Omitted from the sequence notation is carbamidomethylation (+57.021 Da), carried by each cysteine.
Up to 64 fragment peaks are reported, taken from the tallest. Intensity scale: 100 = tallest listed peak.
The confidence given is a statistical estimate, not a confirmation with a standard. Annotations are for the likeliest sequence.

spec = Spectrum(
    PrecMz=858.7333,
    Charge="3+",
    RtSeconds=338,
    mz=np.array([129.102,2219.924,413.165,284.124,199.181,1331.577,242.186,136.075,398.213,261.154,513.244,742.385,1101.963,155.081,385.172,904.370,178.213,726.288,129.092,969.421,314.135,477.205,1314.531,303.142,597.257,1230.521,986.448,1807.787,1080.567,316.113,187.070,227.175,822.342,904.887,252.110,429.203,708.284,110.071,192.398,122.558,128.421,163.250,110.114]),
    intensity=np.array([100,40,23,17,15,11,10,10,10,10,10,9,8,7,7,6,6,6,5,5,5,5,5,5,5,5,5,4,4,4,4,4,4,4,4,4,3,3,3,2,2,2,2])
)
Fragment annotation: y2 at 261.154, y3 at 398.213, y4 at 513.244, y6 at 742.385, y7++ at 429.203, y8 at 986.448, y10 at 1230.521, y11 at 1331.577, y15 at 1807.787, y15++ at 904.370, y19 at 2219.924, b2 at 227.175, b10 at 1080.567, y1-H2O at 129.102, y8-NH3 at 969.421, y11-NH3 at 1314.531, y19-NH3++ at 1101.963, a2 at 199.181, internal-PG at 155.081, internal-GE at 187.070, internal-LK at 242.186, internal-HN at 252.110, internal-PGE at 284.124, internal-EPS at 314.135, internal-GEE at 316.113, internal-PGEE at 413.165, imm. H at 110.071, imm. Y at 136.075
Peptide matches:
  LLKPGEEPSEYTDEEDTKDHNK | high, 99%
Monoisotopic mass: 2573.1769 Da
Intensity explained: 85%
Backbone bonds with an ion: 12 of 21
Observed mass: 2573.178 Da
Order taken from the database: P4-E7, P8-E10, D13-E14, T17-K18, N21-K22

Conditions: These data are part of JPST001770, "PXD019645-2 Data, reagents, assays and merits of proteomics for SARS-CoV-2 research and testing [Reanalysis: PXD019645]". Digest: trypsin. Instrument | Orbitrap Fusion Lumos.